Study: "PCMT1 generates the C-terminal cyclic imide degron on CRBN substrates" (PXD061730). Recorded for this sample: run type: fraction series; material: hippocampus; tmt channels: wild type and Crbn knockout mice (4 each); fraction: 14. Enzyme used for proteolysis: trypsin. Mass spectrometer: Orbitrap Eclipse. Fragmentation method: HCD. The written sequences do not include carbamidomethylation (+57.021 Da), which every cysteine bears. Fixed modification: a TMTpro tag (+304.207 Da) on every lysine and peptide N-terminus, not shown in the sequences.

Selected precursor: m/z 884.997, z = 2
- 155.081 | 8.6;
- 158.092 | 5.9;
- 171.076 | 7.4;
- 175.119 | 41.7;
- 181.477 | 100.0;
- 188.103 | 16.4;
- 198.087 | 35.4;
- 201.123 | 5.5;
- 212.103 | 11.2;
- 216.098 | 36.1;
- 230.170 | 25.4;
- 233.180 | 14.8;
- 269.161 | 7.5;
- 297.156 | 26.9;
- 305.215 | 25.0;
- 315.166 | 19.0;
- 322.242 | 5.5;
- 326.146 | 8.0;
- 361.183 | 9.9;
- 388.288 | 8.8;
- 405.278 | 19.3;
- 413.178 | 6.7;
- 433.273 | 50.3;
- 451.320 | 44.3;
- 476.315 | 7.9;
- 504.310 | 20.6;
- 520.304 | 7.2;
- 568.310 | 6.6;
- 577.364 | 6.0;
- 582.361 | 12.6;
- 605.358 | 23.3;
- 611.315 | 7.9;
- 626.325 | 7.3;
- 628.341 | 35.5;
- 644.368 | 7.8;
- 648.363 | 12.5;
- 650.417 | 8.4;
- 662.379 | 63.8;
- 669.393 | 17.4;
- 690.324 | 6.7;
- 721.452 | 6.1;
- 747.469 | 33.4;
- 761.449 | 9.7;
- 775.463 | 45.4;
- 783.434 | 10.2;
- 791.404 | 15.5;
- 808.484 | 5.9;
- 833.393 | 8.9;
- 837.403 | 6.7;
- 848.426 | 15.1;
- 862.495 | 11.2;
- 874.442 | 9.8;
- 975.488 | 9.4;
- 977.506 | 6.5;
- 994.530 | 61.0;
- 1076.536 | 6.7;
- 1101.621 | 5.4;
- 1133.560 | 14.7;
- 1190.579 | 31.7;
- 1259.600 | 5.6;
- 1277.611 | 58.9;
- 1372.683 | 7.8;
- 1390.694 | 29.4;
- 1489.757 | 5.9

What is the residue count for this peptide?
Peptide length = 11 residues.

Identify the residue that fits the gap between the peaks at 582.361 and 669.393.
It works out to 87.032, which fits serine (S) (residue mass 87.032).

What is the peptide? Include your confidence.
QATGLPNNSMK (confidence 0.99)

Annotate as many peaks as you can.
451.320 = y(1) +K, 582.361 = y(2) +M, 669.393 = y(3) +S, 783.434 = y(4) +N, 994.530 = y(6) +PN, 433.273 = b(1) +Q, 504.310 = b(2) +A, 605.358 = b(3) +T, 662.379 = b(4) +G, 775.463 = b(5) +L, 977.506 = y(6)-NH3, 644.368 = b(4)-H2O, 405.278 = a(1), 476.315 = a(2), 577.364 = a(3), 747.469 = a(5), 326.146 = internal PNN, 413.178 = internal PNNS, 305.215 = intact tag